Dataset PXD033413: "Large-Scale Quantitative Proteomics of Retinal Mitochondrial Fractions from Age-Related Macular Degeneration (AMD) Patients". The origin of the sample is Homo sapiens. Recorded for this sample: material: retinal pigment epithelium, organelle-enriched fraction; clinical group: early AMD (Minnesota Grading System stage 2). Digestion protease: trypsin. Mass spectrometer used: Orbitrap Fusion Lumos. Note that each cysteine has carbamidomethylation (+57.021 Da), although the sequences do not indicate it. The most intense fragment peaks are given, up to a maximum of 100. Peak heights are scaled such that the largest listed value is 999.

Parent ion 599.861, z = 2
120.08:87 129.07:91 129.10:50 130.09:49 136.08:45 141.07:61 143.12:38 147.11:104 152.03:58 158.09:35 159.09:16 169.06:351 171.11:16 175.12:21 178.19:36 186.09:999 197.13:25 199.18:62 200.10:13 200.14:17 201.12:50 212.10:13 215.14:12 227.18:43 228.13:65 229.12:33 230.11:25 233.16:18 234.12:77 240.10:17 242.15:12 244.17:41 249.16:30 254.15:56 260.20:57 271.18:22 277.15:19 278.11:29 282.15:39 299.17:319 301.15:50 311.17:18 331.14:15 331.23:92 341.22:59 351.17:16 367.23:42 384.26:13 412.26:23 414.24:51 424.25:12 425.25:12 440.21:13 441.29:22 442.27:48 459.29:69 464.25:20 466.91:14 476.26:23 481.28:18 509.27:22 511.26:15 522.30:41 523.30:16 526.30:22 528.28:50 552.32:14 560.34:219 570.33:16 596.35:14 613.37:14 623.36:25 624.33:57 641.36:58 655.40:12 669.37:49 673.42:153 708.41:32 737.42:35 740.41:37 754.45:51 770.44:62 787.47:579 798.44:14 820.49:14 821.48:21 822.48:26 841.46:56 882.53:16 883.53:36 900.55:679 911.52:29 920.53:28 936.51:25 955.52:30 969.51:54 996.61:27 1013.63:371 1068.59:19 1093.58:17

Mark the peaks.
147.11 = y1 +K | 260.20 = y2 +L | 331.23 = y3 +A | 459.29 = y4 +Q | 560.34 = y5 +T | 673.42 = y6 +L | 787.47 = y7 +N | 900.55 = y8 +L | 1013.63 = y9 +I | 186.09 = b2 +GQ | 299.17 = b3 +I | 412.26 = b4 +L | 526.30 = b5 +N | 129.10 = y1-H2O | 130.09 = y1-NH3 | 442.27 = y4-NH3 | 770.44 = y7-NH3 | 882.53 = y8-H2O | 883.53 = y8-NH3 | 996.61 = y9-NH3 | 169.06 = b2-NH3 | 282.15 = b3-NH3 | 509.27 = b5-NH3 | 158.09 = a2 | 271.18 = a3 | 384.26 = a4 | 197.13 = int(LT-H2O) | 199.18 = int(IL-CO) | 200.10 = int(QA) | 200.14 = int(LN-CO) | 212.10 = int(TQ-H2O) | 215.14 = int(LT) | 227.18 = int(IL) | 228.13 = int(LN) | 230.11 = int(TQ) | 242.15 = int(QI) | 301.15 = int(TQA) | 341.22 = int(ILN) | 414.24 = int(LTQA)

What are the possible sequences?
{"GQILNLTQALK": "confident"}

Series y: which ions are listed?
y1, y2, y3, y4, y5, y6, y7, y8 and y9.

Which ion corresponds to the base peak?
m/z 186.09: b2, the first 2 residues (GQ), charge 1+.

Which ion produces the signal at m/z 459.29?
Identity of m/z 459.29: y4 - the last 4 residues (QALK), charge 1+.

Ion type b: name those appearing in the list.
b2, b3, b4 and b5.